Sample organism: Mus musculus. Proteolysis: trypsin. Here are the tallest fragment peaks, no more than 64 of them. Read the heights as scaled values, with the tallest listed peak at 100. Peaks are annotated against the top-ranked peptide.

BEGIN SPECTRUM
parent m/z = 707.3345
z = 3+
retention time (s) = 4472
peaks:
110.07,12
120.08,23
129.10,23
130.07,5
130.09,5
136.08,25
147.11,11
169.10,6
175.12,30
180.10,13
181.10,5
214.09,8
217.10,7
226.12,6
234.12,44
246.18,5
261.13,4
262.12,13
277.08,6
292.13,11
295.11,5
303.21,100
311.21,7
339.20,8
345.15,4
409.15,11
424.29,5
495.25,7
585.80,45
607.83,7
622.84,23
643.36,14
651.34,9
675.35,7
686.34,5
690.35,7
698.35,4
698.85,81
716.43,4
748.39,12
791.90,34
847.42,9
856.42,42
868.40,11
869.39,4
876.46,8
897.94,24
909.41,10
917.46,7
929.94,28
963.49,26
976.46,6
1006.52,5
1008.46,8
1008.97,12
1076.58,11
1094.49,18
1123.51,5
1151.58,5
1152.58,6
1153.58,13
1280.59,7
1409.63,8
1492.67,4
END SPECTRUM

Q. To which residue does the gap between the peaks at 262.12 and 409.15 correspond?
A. Gap: 147.03 | Match: methionine (M) with oxidation | Residue mass: 147.04

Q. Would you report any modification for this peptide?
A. Yes, list oxidation on M3.

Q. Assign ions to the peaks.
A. 175.12 -> y1, 303.21 -> y2, 585.80 -> y9^2+, 698.85 -> y11^2+, 748.39 -> y12^2+, 791.90 -> y13^2+, 856.42 -> y14^2+, 929.94 -> y15^2+, 262.12 -> b2, 409.15 -> b3, 847.42 -> y14-18^2+, 897.94 -> y15-64^2+, 345.15 -> b3-64, 234.12 -> a2, 295.11 -> int. FM[Oxidation], 120.08 -> imm F

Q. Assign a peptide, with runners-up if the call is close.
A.
* NFM[Oxidation]ESVPEPRPSEWDKR (near certain)

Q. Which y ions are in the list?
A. y1, y2, y9, y11, y12, y13, y14 and y15.

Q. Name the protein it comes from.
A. Protein 4.1 (Epb41, P48193), residues 685 to 701.